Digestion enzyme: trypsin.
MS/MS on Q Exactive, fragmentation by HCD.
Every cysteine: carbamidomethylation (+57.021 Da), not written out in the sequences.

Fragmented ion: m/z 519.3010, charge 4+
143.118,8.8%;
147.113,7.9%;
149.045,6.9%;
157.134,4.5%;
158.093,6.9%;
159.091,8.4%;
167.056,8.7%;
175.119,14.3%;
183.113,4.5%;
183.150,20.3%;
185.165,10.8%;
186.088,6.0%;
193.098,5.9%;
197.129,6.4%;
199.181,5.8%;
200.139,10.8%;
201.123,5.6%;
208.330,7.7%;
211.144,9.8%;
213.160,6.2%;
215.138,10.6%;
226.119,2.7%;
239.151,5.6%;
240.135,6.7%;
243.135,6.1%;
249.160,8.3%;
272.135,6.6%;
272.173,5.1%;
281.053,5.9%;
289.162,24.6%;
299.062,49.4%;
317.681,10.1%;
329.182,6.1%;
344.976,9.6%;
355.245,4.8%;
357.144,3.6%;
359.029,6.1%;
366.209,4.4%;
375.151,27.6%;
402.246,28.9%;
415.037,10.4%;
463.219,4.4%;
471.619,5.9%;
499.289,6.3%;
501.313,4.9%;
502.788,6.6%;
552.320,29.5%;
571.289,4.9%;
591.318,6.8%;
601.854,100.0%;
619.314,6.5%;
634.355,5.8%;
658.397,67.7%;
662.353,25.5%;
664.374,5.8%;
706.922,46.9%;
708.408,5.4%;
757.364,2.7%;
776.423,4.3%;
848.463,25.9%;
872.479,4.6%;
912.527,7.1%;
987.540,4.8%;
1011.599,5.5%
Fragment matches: [(175.119, "y1"), (289.162, "y3"), (402.246, "y4"), (501.313, "y5"), (664.374, "y6"), (848.463, "y8"), (502.788, "y9 2+"), (552.320, "y10 2+"), (601.854, "y11 2+"), (658.397, "y12 2+"), (706.922, "y13 2+"), (471.619, "y13 3+"), (200.139, "b2"), (329.182, "b3"), (499.289, "b5"), (662.353, "b6"), (872.479, "b8"), (158.093, "y1-NH3"), (272.135, "y3-NH3"), (987.540, "y9-NH3"), (183.113, "b2-NH3"), (634.355, "a6"), (183.150, "int. PL-CO"), (185.165, "int. LV-CO"), (211.144, "int. PL"), (213.160, "int. LV"), (215.138, "int. EI-CO"), (243.135, "int. EI"), (355.245, "int. VVR"), (463.219, "int. EIGY")]
Best candidate: AKEIGYPLVVRPSYVLGGR 99%
PTMs: none
Explained intensity: 65%
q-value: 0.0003
Precursor neutral mass: 2073.175 Da
Residues the ladder does not order: A1-K2, I4-G5, P12-S13